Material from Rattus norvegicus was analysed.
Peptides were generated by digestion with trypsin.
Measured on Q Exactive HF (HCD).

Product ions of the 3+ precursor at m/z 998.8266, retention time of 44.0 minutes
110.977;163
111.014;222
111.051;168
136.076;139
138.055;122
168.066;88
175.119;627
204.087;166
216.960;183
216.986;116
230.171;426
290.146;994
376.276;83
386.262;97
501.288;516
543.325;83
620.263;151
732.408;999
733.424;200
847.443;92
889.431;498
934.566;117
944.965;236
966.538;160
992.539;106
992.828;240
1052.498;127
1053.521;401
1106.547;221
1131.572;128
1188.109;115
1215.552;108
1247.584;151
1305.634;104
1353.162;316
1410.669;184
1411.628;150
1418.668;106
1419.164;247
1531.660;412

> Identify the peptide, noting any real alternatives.
1) (tmt)-GVN(deam)C(cam)IDYYSGGDK(tmt)PYLISGADDR (firm)

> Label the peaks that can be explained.
Imm-Y = 136.076 | y1 = 175.119 | intact tag = 230.171 | y2 = 290.146 | b2 = 386.262 | b3 = 501.288 | y6 = 620.263 | y11^2 = 732.408 | b6 = 889.431 | b13^2 = 944.965 | p-H2O^3 = 992.828 | b7 = 1052.498 | y17^2 = 1053.521 | y10 = 1106.547 | b16^2 = 1131.572 | b17^2 = 1188.109 | b8 = 1215.552 | y20^2 = 1247.584 | b21^2 = 1353.162 | b22^2 = 1410.669 | b12 = 1531.660